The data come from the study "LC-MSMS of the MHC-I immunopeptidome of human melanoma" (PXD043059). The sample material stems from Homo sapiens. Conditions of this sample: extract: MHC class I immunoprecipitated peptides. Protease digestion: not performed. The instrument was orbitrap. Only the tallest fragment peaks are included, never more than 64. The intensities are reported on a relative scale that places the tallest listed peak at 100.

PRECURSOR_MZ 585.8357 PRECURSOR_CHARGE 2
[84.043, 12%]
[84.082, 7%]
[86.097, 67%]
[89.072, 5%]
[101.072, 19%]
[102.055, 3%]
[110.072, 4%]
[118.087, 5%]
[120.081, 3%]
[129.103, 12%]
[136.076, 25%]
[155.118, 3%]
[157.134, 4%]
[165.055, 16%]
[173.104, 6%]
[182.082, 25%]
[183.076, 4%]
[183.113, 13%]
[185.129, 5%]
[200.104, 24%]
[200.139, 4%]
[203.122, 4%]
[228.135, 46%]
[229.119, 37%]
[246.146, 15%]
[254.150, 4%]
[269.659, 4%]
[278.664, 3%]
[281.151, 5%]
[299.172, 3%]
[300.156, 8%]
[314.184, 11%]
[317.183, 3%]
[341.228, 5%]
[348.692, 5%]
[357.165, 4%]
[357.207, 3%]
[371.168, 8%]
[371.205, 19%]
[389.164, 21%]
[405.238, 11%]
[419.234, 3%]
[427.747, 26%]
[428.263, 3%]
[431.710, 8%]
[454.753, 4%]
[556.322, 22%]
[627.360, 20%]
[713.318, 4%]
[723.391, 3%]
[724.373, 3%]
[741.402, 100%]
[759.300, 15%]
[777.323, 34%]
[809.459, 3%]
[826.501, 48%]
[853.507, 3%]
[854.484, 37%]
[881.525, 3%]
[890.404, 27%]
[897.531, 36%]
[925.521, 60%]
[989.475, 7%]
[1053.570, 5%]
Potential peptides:
  RLASQANIAQV (confidence 0.99)
Mods: none; Elemental formula: C49H87N17O16; Calculated monoisotopic mass: 1169.6517 Da; Mass error: +4.4 ppm; Share of listed intensity explained: 62%; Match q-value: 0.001; Measured neutral mass: 1169.657 Da; Residues whose order the peaks leave open: R1-A3
Matched peaks: 741.402: b7; 86.097: L/I immonium; 925.521: b9; 228.135: y2-H2O; 229.119: y2-NH3; 854.484: b8; 897.531: a9; 427.747: b8^2; 200.104: QA internal; 556.322: b5; 627.360: b6; 101.072: Q immonium; 371.205: b7^2; 246.146: y2; 314.184: b6^2; 300.156: y3-NH3; 118.087: y1; 185.129: LA internal; 341.228: b3; 454.753: b9-NH3^2; 269.659: b5-H2O^2; 157.134: LA-CO internal; 428.263: b4; 724.373: b7-NH3; 723.391: b7-H2O; 317.183: y3; 278.664: b5^2; 419.234: b8-NH3^2; 299.172: y3-H2O